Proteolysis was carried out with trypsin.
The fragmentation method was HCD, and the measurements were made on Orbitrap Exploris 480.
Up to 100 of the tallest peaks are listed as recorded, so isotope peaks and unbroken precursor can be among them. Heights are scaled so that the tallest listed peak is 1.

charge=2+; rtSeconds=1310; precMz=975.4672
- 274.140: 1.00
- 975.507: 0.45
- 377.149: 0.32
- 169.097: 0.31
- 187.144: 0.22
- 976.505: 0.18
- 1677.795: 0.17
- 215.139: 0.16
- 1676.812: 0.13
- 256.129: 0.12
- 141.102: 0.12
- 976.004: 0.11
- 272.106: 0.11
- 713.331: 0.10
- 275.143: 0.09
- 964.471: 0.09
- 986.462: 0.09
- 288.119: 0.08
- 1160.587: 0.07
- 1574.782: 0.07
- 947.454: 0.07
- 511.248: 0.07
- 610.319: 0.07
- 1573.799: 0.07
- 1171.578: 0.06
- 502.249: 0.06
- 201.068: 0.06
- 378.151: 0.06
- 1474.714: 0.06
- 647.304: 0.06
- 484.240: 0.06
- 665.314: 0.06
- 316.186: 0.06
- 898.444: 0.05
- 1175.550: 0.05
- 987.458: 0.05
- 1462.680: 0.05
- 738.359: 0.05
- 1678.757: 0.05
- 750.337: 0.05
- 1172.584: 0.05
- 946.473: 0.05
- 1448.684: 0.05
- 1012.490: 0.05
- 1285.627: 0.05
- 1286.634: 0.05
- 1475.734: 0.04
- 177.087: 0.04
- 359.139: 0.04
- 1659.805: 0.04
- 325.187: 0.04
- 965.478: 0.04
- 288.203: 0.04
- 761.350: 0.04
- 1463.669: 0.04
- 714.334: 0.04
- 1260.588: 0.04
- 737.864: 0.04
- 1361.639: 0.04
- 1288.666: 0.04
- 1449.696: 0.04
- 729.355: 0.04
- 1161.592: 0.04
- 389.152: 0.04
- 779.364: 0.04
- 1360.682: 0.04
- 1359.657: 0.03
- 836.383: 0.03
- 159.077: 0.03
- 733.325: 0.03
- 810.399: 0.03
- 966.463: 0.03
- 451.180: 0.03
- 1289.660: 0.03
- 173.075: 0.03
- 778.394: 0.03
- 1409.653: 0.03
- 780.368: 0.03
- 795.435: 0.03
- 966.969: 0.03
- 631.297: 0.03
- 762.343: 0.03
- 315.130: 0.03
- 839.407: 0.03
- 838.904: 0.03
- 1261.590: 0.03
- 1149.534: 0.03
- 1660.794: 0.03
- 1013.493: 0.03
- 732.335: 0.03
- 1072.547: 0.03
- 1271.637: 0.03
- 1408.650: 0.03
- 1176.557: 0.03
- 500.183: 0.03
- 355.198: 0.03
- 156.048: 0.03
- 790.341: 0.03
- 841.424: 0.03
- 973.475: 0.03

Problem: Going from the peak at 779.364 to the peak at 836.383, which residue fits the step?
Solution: Difference 57.019, in line with glycine (G) (residue mass 57.021).

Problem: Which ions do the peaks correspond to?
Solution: y2 +AS (177.09), y3 +P (274.14), y4 +C (377.15), y8 (790.34), y10 +PV (986.46), y12 +GK (1171.58), y13 +N (1285.63), y14 +Y (1448.68), b2 +TL (215.14), b3 +T (316.19), b5 +GE (502.25), b6 +Y (665.31), b7 +N (779.36), b8 +G (836.38), b9 +K (964.47), b11 +PV (1160.59), b12 +Q (1288.67), b14 +GE (1474.71), b14^2+ (737.86), b15 +V (1573.80), b16 +C (1676.81), b16^2+ (838.90), y2-18 (159.08), y3-18 (256.13), y4-18 (359.14), b4-18 (355.20), b5-18 (484.24), b6-18 (647.30), b7-18 (761.35), b7-17 (762.34), b9-18 (946.47), b9-17 (947.45), b12-17 (1271.64), b14-17^2+ (729.36), b15-18^2+ (778.39), a2 (187.14), precursor-18^2+ (966.46), internal PA-28 (141.10), internal PA (169.10), internal CP-28 (173.08), internal CP (201.07), internal CPA (272.11), internal TGE (288.12), internal QGE (315.13), internal PVQ (325.19), internal GEVC (389.15), internal TGEY (451.18), internal PVQGE (511.25), internal PVQGEV (610.32), y3 13C (275.14), y4 13C (378.15), b14^2+ 13C (738.36), b7 13C (780.37), b16^2+ 13C (839.41), b9 13C (965.48), precursor-18^2+ 13C (966.97), y10 13C (987.46), b11 13C (1161.59), y12 13C (1172.58), y13 13C (1286.63), b12 13C (1289.66), y14 13C (1449.70)

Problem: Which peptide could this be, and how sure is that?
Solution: TLTGEYNGKPVQGEVCPAS
Estimated confidence: very strong, 99%
Lower-ranked matches: none